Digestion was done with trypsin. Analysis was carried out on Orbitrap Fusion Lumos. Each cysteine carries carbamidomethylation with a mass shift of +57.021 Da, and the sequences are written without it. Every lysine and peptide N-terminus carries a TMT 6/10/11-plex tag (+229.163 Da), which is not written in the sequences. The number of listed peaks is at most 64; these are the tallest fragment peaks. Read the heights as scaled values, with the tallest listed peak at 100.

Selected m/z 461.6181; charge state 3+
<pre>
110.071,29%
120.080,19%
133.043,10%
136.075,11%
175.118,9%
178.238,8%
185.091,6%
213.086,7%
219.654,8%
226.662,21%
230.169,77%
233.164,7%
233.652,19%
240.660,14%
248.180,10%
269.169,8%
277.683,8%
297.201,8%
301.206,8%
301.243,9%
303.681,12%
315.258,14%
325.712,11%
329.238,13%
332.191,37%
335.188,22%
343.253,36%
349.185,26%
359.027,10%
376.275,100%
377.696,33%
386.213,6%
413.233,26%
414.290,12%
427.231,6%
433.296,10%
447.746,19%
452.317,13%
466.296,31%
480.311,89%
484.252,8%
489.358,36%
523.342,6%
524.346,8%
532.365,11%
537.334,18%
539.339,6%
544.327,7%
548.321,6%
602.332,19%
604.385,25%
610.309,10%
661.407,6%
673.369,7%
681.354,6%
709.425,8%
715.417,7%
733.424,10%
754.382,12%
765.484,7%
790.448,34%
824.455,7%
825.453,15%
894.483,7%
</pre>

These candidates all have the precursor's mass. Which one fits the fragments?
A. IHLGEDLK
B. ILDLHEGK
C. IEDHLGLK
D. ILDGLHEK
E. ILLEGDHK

Option A.

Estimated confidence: 99%
Peak identities:
- 110.071: imm H
- 230.169: intact tag
- 240.660: b(2)++
- 297.201: b(3)++
- 315.258: a(1)+
- 325.712: b(4)++
- 343.253: b(1)+
- 376.275: y(1)+
- 447.746: b(6)++
- 452.317: a(2)+
- 480.311: b(2)+
- 489.358: y(2)+
- 604.385: y(3)+
- 715.417: y(4)-H2O+
- 733.424: y(4)+
- 790.448: y(5)+
- 894.483: b(6)+